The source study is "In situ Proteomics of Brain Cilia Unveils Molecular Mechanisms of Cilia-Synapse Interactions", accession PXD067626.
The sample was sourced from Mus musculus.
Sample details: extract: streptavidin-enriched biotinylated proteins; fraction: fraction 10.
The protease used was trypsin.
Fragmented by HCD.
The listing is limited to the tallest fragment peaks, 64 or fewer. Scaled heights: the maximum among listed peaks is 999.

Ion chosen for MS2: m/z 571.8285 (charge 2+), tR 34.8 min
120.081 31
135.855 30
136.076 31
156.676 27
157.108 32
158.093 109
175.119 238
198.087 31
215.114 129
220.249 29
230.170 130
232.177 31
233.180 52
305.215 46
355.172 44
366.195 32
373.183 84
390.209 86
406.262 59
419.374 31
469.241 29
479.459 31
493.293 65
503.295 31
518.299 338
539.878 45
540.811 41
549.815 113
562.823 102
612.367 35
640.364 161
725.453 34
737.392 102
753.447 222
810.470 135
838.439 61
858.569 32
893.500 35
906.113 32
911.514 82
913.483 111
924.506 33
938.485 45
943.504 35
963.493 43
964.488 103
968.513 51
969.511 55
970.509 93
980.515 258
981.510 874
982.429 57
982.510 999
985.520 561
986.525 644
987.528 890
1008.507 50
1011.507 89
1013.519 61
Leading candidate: [+304.2071]-TSFLGTGR [0.99]
Molecular formula: C44[13C]7H84N12[15N]2O15; Monoisotopic mass: 1141.6416 Da; Mass error: +0.7 ppm; Share of listed intensity explained: 23%; Backbone bonds with an ion: 7 of 7; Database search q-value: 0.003; Protein: Teneurin-2 (Tenm2, Q9WTS5); Taxon: Mus musculus; Residues whose order the peaks leave open: none
Assigned peaks:
120.081 31 imm(F)
135.855 30 unassigned
136.076 31 unassigned
156.676 27 unassigned
157.108 32 y1-H2O
158.093 109 y1-NH3
175.119 238 y1
198.087 31 unassigned
215.114 129 y2-NH3
220.249 29 unassigned
230.170 130 unassigned
232.177 31 unassigned
233.180 52 unassigned
305.215 46 intact tag
355.172 44 unassigned
366.195 32 unassigned
373.183 84 y4-NH3
390.209 86 y4
406.262 59 b1
419.374 31 unassigned
469.241 29 unassigned
479.459 31 unassigned
493.293 65 b2
503.295 31 y5
518.299 338 unassigned
539.878 45 unassigned
540.811 41 unassigned
549.815 113 unassigned
562.823 102 prec-H2O^2+
612.367 35 a3
640.364 161 b3
725.453 34 a4
737.392 102 y7
753.447 222 b4
810.470 135 b5
838.439 61 unassigned
858.569 32 unassigned
893.500 35 b6-H2O
906.113 32 unassigned
911.514 82 b6
913.483 111 unassigned
924.506 33 unassigned
938.485 45 unassigned
943.504 35 unassigned
963.493 43 unassigned
964.488 103 unassigned
968.513 51 unassigned
969.511 55 unassigned
970.509 93 unassigned
980.515 258 unassigned
981.510 874 unassigned
982.429 57 unassigned
982.510 999 unassigned
985.520 561 unassigned
986.525 644 unassigned
987.528 890 unassigned
1008.507 50 unassigned
1011.507 89 unassigned
1013.519 61 unassigned